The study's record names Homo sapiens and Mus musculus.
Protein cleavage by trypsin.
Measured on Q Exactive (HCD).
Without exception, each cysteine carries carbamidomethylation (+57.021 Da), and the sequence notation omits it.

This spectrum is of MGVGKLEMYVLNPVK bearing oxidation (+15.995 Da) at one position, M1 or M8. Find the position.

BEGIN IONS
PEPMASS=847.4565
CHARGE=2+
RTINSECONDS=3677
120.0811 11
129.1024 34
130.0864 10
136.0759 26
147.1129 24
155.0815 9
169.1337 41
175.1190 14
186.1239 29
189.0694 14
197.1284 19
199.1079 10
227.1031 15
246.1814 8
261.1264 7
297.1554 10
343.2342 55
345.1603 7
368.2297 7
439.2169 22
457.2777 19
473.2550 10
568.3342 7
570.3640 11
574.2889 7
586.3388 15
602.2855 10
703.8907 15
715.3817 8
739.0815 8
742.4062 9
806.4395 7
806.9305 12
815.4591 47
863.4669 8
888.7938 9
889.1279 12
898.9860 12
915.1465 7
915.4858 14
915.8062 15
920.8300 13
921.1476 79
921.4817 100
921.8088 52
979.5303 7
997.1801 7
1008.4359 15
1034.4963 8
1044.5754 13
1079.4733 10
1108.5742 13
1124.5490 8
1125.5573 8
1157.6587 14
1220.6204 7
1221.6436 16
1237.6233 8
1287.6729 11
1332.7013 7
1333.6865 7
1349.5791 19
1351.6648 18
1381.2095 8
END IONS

The assignment to M8 agrees with b2 at 189.0694, b6 at 586.3388 and y12^2 at 703.8907, while the assignment to M1 does not. The site is M8, and the peptide is written MGVGKLEM[+15.9949]YVLNPVK.

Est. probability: 99%
Annotated peaks:
129.1024 y1-H2O
130.0864 y1-NH3
136.0759 Y immonium
147.1129 y1
189.0694 b2
246.1814 y2
343.2342 y3
345.1603 b4
457.2777 y4
473.2550 b5
568.3342 b6-H2O
570.3640 y5
586.3388 b6
703.8907 y12^2
715.3817 b7
815.4591 y7-NH3
979.5303 y8
1044.5754 y9-CH4SO
1108.5742 y9
1124.5490 b10
1125.5573 b10 13C
1157.6587 y10-CH4SO
1237.6233 b11
1287.6729 b12-CH4SO
1351.6648 b12